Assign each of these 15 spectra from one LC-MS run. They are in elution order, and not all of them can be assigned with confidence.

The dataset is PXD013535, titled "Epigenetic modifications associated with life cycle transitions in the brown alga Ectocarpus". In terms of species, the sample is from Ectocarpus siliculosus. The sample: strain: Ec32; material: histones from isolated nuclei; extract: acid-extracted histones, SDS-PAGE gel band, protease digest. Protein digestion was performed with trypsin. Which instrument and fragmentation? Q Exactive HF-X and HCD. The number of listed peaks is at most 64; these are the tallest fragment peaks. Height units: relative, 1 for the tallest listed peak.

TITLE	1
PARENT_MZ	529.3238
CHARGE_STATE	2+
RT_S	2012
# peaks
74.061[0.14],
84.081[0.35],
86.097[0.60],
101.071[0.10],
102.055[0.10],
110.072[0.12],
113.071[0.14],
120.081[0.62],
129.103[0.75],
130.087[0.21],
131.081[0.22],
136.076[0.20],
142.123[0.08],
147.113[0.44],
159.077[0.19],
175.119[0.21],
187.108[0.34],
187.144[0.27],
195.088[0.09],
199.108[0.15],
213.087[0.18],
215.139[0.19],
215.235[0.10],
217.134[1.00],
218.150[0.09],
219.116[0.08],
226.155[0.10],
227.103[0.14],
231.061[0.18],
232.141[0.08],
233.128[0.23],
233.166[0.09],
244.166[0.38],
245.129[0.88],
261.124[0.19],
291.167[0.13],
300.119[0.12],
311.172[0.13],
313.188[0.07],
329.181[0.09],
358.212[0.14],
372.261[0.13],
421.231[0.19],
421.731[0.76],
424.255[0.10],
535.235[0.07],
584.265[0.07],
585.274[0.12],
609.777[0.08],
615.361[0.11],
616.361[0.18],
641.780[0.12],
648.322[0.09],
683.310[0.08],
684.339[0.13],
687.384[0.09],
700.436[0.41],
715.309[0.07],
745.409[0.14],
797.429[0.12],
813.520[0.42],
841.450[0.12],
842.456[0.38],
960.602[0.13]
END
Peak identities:
  147.113 y1 +K
  244.166 y2 +P
  372.261 y3 +K
  700.436 y7
  813.520 y8 +L
  245.129 b2 +PF
  358.212 b3 +L
  129.103 y1-H2O
  130.087 y1-NH3
  226.155 y2-H2O
  217.134 a2
  329.181 internal GATV
  74.061 T immonium
  84.081 K-NH3 immonium
  86.097 L/I immonium
  120.081 F immonium
ID: PFLGATVKPK (prob. 99%)
Modifications: none
Backbone bonds with an ion: 5 of 9
Source protein: Ribulose bisphosphate carboxylase large chain (rbcL, P24313)
Protein's organism: Ectocarpus siliculosus

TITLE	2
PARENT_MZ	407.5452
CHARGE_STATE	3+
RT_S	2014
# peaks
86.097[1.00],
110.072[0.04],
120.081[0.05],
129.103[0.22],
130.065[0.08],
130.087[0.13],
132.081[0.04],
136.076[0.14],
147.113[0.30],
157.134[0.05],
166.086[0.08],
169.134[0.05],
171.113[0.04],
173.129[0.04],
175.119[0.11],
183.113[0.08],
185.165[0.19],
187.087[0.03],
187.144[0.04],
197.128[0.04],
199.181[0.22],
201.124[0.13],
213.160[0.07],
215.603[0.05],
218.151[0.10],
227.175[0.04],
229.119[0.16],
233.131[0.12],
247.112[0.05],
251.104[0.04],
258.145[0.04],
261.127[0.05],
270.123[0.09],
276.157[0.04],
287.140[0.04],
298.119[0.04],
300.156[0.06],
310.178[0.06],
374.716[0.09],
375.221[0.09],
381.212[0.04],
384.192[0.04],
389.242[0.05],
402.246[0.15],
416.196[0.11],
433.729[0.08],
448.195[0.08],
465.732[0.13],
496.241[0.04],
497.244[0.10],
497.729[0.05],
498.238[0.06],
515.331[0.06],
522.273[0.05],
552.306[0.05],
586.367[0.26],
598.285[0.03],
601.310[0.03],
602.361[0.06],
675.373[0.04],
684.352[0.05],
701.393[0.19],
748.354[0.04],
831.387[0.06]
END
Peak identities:
  147.113 y1 +K
  601.310 y5
  448.195 y7 2+ +MM[+31.9898]
  497.729 y8 2+ +V
  227.175 b2 +IL
  129.103 y1-H2O
  130.087 y1-NH3
  831.387 y7-CH4SO
  416.196 y7-CH4SO 2+
  465.732 y8-CH4SO 2+
  199.181 a2
  86.097 L/I immonium
  110.072 H immonium
ID: ILVMM[+31.9898]LM[+15.9949]GHK (prob. 20%); ILVM[+31.9898]MLM[+15.9949]GHK (prob. 15%); something unlisted (prob. 65%)
Same sequence; the site is what is uncertain.

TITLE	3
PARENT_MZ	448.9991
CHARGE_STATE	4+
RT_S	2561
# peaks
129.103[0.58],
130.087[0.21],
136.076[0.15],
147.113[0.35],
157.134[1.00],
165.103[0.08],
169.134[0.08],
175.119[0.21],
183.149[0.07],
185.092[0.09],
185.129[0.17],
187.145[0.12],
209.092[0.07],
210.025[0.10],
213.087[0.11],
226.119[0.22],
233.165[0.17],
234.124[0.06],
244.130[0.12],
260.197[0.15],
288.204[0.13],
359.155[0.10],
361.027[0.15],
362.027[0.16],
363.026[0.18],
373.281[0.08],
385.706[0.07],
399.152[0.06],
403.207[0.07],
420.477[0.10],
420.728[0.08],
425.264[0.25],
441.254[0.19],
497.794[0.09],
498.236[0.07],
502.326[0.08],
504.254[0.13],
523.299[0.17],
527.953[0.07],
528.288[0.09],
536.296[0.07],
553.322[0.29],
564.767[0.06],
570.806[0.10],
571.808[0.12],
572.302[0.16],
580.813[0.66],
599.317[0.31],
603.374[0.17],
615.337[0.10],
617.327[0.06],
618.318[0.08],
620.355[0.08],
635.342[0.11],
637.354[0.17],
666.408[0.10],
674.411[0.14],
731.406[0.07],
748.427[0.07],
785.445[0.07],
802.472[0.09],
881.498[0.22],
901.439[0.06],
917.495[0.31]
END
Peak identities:
  175.119 y1 +R
  288.204 y2 +I
  425.264 y3 +H
  553.322 y4 +Q
  666.408 y5 +I
  881.498 y8 +GGT
  441.254 y8 2+
  497.794 y9 2+ +I
  527.953 y15 3+
  420.477 y16 4+ +P
  536.296 y4-NH3
  183.149 a2
  420.728 y16 4+ iso1
  528.288 y15 3+ iso1
ID: LPDADKGTIGGTIQHIR selected as M+1 (prob. 99%)
Modifications: none
Backbone bonds with an ion: 9 of 16
Source protein: Cytochrome c peroxidase, mitochondrial (Esi_0095_0043, D8LU51)
Protein's organism: Ectocarpus siliculosus

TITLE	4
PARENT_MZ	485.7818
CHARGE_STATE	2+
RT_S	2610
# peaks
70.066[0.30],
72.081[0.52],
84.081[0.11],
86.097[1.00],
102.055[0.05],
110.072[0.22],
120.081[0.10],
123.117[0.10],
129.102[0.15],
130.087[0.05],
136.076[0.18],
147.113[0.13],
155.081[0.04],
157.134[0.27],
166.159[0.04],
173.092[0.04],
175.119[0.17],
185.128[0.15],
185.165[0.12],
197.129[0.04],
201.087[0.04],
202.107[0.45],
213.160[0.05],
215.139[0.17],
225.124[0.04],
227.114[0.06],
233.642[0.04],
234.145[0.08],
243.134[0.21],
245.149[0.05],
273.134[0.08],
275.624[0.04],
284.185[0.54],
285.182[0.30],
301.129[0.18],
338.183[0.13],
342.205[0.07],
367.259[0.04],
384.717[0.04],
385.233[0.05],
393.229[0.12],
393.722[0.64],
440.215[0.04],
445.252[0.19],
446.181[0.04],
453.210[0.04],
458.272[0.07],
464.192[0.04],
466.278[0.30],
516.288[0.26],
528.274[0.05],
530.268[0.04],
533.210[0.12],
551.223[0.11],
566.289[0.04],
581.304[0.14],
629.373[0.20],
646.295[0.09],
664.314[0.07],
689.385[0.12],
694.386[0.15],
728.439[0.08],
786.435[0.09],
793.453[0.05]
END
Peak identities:
  147.113 y1 +K
  234.145 y2 +S
  689.385 y6
  786.435 y7 +P
  393.722 y7 2+
  185.128 b2 +LA
  129.102 y1-H2O
  130.087 y1-NH3
  384.717 y7-H2O 2+
  157.134 a2
  342.205 internal N[+0.9840]LI
  440.215 internal PNN[+0.9840]L
  70.066 P immonium
  84.081 K-NH3 immonium
  86.097 L/I immonium
ID: LAPNN[+0.9840]LISK (prob. 55%); LAPN[+0.9840]NLISK (prob. 40%)
Same sequence; the site is what is uncertain.
Source protein: Cytochrome f (petA, D1J7B1)
Protein's organism: Ectocarpus siliculosus

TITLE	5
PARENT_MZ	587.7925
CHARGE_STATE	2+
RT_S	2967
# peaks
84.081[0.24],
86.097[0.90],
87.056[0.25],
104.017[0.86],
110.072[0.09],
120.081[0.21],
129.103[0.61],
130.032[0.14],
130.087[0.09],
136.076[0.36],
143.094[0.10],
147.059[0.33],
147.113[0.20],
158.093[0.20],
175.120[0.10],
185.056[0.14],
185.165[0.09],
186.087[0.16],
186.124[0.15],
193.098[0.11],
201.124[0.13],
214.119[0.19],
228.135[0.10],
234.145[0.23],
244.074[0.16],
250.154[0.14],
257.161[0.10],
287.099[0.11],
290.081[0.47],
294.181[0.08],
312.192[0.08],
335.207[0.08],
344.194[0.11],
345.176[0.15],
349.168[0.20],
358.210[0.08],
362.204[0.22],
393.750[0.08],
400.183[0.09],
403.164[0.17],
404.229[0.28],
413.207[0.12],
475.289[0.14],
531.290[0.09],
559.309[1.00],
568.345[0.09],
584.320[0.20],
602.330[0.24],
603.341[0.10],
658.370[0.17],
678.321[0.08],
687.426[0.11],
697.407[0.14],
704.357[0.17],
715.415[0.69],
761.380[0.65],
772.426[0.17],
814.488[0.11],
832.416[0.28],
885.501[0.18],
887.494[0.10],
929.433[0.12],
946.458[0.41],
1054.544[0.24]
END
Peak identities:
  147.113 y1 +K
  349.168 y3 +SD
  559.309 y5 +PL
  658.370 y6 +V
  772.426 y7 +N
  885.501 y8 +L
  290.081 b2 +C[+71.0371]D
  403.164 b3 +L
  129.103 y1-H2O
  130.087 y1-NH3
  147.059 a1
  84.081 K-NH3 immonium
  86.097 L/I immonium
  87.056 N immonium
ID: C[+71.0371]DLNVPLSDK (prob. 70%); something unlisted (prob. 30%)

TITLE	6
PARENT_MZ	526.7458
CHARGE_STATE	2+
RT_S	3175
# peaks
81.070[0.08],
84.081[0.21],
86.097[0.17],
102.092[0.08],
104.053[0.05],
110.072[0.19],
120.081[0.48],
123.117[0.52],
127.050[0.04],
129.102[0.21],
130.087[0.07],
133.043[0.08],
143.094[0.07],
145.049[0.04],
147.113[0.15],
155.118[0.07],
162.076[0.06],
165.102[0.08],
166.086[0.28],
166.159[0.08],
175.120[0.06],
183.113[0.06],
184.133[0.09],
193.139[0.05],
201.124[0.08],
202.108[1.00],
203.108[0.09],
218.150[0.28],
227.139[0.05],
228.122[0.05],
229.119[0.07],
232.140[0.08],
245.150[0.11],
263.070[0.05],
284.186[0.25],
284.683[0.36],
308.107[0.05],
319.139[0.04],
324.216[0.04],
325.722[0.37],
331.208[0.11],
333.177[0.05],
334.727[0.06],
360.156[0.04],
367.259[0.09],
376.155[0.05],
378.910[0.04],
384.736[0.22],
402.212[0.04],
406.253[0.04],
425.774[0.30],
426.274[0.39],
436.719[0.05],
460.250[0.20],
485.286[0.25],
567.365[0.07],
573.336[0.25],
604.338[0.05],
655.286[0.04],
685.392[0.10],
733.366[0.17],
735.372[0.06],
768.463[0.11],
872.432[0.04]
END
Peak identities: nothing assigned
ID: no reliable match

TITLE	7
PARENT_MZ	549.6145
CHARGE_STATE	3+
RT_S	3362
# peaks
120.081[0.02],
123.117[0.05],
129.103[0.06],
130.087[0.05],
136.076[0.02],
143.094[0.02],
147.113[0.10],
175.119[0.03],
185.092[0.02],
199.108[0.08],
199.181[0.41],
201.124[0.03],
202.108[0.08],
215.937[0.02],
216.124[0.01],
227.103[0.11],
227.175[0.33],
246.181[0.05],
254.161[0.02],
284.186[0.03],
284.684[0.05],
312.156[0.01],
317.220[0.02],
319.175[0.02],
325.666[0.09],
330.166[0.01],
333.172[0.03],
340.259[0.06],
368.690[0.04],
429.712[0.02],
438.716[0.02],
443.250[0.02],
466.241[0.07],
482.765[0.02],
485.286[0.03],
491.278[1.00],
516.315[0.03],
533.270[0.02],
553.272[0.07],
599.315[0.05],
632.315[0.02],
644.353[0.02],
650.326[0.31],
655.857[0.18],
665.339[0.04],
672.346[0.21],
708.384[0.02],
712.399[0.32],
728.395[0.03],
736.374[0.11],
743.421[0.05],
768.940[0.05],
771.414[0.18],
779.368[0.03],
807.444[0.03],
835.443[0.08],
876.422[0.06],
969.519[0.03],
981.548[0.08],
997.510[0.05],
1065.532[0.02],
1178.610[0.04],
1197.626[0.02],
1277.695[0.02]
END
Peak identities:
  175.119 y1 +R
  319.175 y3 +GS
  466.241 y4 +F
  553.272 y5 +S
  650.326 y6 +P
  325.666 y6 2+
  779.368 y7 +E
  876.422 y8 +P
  438.716 y8 2+
  672.346 b5
  771.414 b6 +V
  997.510 b8 +PE
  632.315 y6-H2O
  429.712 y8-H2O 2+
  644.353 a5
  743.421 a6
  969.519 a8
  312.156 internal TVE-H2O
  330.166 internal TVE
  120.081 F immonium
ID: WRTVEVPEPSFGSR (prob. 99%)
Modifications: none
Backbone bonds with an ion: 8 of 13
Source protein: Adhesin domain-containing protein (Esi_0024_0144, D8LJ91)
Protein's organism: Ectocarpus siliculosus

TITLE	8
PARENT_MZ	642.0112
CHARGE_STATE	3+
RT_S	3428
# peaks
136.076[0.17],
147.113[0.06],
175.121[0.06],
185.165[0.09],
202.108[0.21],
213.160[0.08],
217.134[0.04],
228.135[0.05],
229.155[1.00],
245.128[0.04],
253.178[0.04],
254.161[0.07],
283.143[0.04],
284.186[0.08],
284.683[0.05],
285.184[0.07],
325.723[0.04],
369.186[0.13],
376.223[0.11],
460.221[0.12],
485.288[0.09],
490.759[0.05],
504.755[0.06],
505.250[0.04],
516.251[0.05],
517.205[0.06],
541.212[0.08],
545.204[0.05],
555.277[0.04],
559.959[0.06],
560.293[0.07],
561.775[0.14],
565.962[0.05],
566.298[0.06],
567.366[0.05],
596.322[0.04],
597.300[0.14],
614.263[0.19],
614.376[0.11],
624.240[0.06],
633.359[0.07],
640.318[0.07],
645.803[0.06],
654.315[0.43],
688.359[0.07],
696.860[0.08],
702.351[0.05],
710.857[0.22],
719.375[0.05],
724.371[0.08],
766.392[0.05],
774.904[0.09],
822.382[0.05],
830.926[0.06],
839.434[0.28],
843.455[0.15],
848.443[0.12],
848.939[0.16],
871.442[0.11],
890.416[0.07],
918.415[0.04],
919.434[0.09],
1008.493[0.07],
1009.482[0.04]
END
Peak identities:
  229.155 y2 +PL
  376.223 y3 +F
  254.161 b2 +RP
  369.186 b3 +D
  724.371 b6 +VQQ
  871.442 b7 +F
  1008.493 b8 +H
  504.755 b8 2+
  561.775 b9 2+ +N
  597.300 b10 2+ +A
  654.315 b11 2+ +N
  710.857 b12 2+ +I
  774.904 b13 2+ +K
  848.443 b14 2+ +F
  645.803 b11-NH3 2+
  702.351 b12-NH3 2+
  766.392 b13-NH3 2+
  839.434 b14-H2O 2+
  217.134 internal FP-CO
  228.135 internal VQ
  245.128 internal FP
  848.939 b14 2+ iso1
ID: RPDVQQFHNANIKFPL (prob. 99%)
Modifications: none
Backbone bonds with an ion: 11 of 15
Source protein: Ribosomal protein L18 (Esi_0321_0011, D8LL36)
Protein's organism: Ectocarpus siliculosus

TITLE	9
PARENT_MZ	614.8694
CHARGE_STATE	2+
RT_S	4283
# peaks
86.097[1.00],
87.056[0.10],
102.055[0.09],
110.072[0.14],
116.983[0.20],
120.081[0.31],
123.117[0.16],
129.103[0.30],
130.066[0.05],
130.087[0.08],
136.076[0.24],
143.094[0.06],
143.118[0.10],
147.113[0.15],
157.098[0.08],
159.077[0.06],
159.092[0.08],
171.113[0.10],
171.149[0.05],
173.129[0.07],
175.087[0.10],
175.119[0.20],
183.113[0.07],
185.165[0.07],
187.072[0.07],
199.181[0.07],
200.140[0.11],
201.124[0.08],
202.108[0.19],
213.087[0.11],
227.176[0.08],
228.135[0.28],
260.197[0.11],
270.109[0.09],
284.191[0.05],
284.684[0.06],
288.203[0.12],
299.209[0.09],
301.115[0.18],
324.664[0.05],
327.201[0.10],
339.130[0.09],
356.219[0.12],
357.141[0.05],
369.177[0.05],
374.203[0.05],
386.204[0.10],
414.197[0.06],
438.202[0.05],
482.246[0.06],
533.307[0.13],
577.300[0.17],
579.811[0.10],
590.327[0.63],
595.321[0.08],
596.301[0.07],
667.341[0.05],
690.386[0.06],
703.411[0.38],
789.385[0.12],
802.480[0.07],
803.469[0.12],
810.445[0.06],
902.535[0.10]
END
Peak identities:
  147.113 y1 +K
  577.300 y5
  690.386 y6 +L
  803.469 y7 +I
  902.535 y8 +V
  157.098 b2 +VG
  228.135 b3 +A
  327.201 b4 +V
  130.087 y1-NH3
  129.103 a2
  200.140 a3
  299.209 a4
  86.097 L/I immonium
  102.055 E immonium
  120.081 F immonium
ID: VGAVVILPEGFK (prob. 99%)
Modifications: none
Backbone bonds with an ion: 7 of 11
Source protein: Cytochrome f (petA, D1J7B1)
Protein's organism: Ectocarpus siliculosus

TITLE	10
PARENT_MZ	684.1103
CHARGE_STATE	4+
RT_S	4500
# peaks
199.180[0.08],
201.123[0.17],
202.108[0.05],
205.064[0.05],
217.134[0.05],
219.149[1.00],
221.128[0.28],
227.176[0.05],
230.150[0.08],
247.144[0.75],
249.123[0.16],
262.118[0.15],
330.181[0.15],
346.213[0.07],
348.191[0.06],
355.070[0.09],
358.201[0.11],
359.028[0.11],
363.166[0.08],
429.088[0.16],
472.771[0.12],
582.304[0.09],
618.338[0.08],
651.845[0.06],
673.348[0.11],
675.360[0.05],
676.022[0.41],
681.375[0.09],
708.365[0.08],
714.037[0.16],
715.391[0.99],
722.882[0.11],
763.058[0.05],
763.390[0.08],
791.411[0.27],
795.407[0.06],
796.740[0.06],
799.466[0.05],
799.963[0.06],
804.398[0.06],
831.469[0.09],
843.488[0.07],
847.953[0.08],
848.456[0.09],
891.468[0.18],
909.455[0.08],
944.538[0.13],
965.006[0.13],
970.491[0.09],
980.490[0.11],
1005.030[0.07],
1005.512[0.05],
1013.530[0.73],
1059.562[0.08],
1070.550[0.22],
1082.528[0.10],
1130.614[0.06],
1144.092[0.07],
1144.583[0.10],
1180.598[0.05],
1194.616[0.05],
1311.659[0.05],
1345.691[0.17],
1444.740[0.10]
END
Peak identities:
  618.338 y5
  715.391 y6 +P
  358.201 y6 2+
  843.488 y7 +K
  944.538 y8 +T
  472.771 y8 2+
  1059.562 y9 +D
  1345.691 y12 +SQA
  673.348 y12 2+
  722.882 y13 2+ +V
  791.411 y14 2+ +H
  847.953 y15 2+ +L
  891.468 y16 2+ +S
  965.006 y17 2+ +F
  1013.530 y18 2+ +P
  676.022 y18 3+
  1070.550 y19 2+ +N
  714.037 y19 3+
  1144.092 y20 2+ +F
  763.058 y20 3+
  1194.616 y21 2+ +T
  796.740 y21 3+
  247.144 b2 +VF
  346.213 b3 +V
  708.365 b6 +TFN
  219.149 a2
  201.123 internal VT
  221.128 internal TF-CO
  230.150 internal TK
  249.123 internal TF
  262.118 internal FN
  330.181 internal FVT-H2O
  348.191 internal FVT
  363.166 internal TFN
  582.304 internal PFSLH
  681.375 internal PFSLHV
  763.390 y20 3+ iso1
  848.456 y15 2+ iso1
ID: VFVTFNPFSLHVSQADTKPGC[+57.0215]VLR[+14.0157] (prob. 85%); something unlisted (prob. 15%)
Modifications: carbamidomethylation on C21 and methylation on R24
Backbone bonds with an ion: 16 of 23
Source protein: DUF3172 domain-containing protein (Esi_0003_0312, D7FW84)
Protein's organism: Ectocarpus siliculosus

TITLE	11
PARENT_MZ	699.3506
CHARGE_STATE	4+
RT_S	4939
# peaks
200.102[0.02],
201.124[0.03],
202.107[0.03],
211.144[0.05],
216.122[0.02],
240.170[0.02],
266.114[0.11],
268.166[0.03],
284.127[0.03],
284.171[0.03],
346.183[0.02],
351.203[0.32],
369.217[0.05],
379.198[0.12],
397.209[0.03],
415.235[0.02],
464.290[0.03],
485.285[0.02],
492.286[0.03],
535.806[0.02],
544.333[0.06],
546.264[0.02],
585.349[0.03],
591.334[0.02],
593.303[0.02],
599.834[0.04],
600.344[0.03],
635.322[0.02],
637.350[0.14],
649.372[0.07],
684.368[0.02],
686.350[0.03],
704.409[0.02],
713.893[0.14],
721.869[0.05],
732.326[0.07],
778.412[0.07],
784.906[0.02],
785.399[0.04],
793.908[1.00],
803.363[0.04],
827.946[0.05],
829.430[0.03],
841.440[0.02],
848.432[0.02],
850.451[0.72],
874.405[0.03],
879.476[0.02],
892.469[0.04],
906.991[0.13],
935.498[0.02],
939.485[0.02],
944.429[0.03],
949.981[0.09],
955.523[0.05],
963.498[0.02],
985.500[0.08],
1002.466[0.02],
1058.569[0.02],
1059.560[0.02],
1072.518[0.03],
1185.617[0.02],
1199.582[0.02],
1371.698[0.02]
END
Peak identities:
  346.183 y4
  546.264 y6 +EA
  732.326 y8 +GE
  803.363 y9 +A
  874.405 y10 +A
  1002.466 y12 +GA
  268.166 b3 +VAP
  415.235 b4 +F
  585.349 b6 +GL
  240.170 a3
ID: VAPFGLLPGPAAAGAAAEETGAAAGEEAGGGR selected as M+1 (prob. 90%)
Modifications: none
Backbone bonds with an ion: 9 of 31
Source protein: phosphoribosylaminoimidazole carboxylase (Esi_0117_0013, D7FI27)
Protein's organism: Ectocarpus siliculosus

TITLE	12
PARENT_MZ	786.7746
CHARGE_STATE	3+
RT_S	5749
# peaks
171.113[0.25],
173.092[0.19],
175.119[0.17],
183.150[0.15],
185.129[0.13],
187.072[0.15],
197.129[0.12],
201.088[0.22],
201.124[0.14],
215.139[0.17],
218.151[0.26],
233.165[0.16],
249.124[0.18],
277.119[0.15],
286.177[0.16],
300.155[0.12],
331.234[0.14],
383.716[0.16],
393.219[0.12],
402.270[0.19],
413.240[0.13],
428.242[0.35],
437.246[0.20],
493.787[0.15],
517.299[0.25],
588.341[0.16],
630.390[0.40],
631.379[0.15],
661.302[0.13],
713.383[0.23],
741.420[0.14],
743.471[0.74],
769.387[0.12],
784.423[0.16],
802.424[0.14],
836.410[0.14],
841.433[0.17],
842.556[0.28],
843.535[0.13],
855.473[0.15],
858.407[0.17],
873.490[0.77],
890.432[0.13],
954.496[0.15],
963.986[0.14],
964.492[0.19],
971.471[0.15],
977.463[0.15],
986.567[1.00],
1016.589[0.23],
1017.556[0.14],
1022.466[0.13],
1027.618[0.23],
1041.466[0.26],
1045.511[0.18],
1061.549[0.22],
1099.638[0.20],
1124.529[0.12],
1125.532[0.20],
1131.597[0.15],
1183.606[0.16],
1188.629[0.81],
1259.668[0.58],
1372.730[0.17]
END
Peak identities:
  218.151 y2 +AK
  331.234 y3 +I
  402.270 y4 +A
  517.299 y5 +D
  630.390 y6 +L
  743.471 y7 +I
  1016.589 y9 +C[+71.0371]V
  1131.597 y10 +D
  1188.629 y11 +G
  1259.668 y12 +A
  1372.730 y13 +I
  873.490 b8
  437.246 b8 2+
  986.567 b9 +L
  493.787 b9 2+
  1099.638 b10 +I
  201.124 y2-NH3
  784.423 b7-H2O
  393.219 b7-NH3 2+
  855.473 b8-H2O
  428.242 b8-H2O 2+
  173.092 internal TA
  185.129 internal AL
  187.072 internal DA
  249.124 internal FT
  286.177 internal TAL
  300.155 internal LDA
  413.240 internal ILDA
ID: KNPIFTTALIAGDC[+71.0371]VILDAIAK (prob. 75%); something unlisted (prob. 25%)

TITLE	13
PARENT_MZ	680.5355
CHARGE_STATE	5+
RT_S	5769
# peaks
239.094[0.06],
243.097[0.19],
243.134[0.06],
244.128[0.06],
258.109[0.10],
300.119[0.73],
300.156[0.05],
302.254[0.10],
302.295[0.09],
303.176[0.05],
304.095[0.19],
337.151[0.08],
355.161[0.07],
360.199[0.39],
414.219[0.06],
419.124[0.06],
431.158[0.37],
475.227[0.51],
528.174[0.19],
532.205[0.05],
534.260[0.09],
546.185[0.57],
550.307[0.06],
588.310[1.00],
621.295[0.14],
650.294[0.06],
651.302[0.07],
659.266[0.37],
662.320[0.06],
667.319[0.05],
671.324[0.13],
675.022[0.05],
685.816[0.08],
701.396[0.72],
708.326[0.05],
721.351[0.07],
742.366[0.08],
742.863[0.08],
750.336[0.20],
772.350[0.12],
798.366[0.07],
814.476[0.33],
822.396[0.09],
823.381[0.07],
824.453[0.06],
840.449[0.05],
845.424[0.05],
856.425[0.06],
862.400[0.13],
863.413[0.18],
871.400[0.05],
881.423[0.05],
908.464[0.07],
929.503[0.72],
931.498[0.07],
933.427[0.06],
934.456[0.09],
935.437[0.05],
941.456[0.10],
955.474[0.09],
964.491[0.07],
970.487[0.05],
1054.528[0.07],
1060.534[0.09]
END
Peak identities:
  824.453 y6
  650.294 y10 2+
  685.816 y11 2+ +A
  742.366 y12 2+ +L
  935.437 y15 2+ +EQE
  840.449 b7
  798.366 y13-NH3 2+
  862.400 y14-NH3 2+
  742.863 y12 2+ iso1
ID: LVDVYHLLDVSQFEQELAC[+71.0371]ADDHVLHYR (prob. 35%); something unlisted (prob. 65%)

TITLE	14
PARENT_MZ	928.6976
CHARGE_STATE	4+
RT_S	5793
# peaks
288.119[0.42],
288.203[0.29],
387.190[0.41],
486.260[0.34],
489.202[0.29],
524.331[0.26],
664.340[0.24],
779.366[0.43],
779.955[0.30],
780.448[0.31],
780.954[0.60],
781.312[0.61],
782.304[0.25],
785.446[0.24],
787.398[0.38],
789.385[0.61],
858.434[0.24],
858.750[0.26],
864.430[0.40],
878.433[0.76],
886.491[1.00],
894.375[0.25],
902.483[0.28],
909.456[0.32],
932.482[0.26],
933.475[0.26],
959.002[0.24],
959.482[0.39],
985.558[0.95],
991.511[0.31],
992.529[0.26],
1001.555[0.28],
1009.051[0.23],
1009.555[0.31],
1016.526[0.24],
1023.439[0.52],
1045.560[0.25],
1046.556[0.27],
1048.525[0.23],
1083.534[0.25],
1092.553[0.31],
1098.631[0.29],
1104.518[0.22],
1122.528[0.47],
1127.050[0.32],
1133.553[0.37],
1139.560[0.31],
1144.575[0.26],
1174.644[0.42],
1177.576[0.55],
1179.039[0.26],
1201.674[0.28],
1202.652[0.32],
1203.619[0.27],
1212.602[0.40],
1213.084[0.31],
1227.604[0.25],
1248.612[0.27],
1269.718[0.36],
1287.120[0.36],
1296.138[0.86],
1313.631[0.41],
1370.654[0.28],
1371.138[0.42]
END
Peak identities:
  288.203 y2 +IR
  524.331 y4 +HV
  785.446 y6 +NF
  886.491 y7 +T
  985.558 y8 +V
  1098.631 y9 +I
  1269.718 y11 +GN
  781.312 b7
  1023.439 b9 +LE
  1122.528 b10 +V
  1104.518 b10-H2O
ID: DAFSM[+15.9949]NVLEVPAGTGSGFVWDDQ[+0.9840]GNIVTNFHVIR selected as M+2 (prob. 55%); DAFSM[+15.9949]NVLEVPAGTGSGFVWDDQGN[+0.9840]IVTNFHVIR selected as M+2 (prob. 20%); DAFSM[+15.9949]NVLEVPAGTGSGFVWDDQGNIVTNFHVIR selected as M+3 (prob. 10%); something unlisted (prob. 15%)
The 1 Da shift has two readings: isotope or deamidation.
Source protein: Serine type protease, similar to Protease Do-like 1, chloroplast (Esi_0142_0050, D7FK95)
Protein's organism: Ectocarpus siliculosus

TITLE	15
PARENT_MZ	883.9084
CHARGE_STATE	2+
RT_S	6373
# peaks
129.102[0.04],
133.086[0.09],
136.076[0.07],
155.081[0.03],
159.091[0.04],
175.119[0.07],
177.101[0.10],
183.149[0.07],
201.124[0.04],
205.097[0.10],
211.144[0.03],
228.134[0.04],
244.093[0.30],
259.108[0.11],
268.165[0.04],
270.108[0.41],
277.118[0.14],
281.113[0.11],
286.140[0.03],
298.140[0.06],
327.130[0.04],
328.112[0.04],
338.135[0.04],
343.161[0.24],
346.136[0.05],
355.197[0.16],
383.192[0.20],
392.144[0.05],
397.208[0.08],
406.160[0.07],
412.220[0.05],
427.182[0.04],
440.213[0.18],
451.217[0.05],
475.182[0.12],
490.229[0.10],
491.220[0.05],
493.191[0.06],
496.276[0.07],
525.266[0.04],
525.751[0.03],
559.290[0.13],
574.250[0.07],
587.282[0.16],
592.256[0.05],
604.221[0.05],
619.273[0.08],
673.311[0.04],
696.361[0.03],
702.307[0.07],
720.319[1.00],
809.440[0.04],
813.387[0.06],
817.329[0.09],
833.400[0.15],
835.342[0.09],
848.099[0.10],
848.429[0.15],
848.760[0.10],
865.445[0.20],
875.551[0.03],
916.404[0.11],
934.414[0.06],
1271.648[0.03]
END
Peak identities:
  281.113 y2 +FD
  338.135 y3 +G
  451.217 y4 +L
  720.319 y7 +PGD
  833.400 y8 +I
  244.093 b2 +DQ
  343.161 b3 +V
  490.229 b4 +F
  619.273 b5 +E
  835.342 b7 +DT
  934.414 b8 +V
  702.307 y7-H2O
  817.329 b7-H2O
  916.404 b8-H2O
  268.165 internal IPG
  270.108 internal PGD
  286.140 internal GDL
  383.192 internal IPGD
  392.144 internal FED
  440.213 internal PGDLG
  493.191 internal FEDT
  587.282 internal PGDLGF
ID: DQVFEDTVIPGDLGFD (prob. 99%)
Modifications: none
Backbone bonds with an ion: 10 of 15
Source protein: Light harvesting complex protein (LHCP28, D7FPU7)
Protein's organism: Ectocarpus siliculosus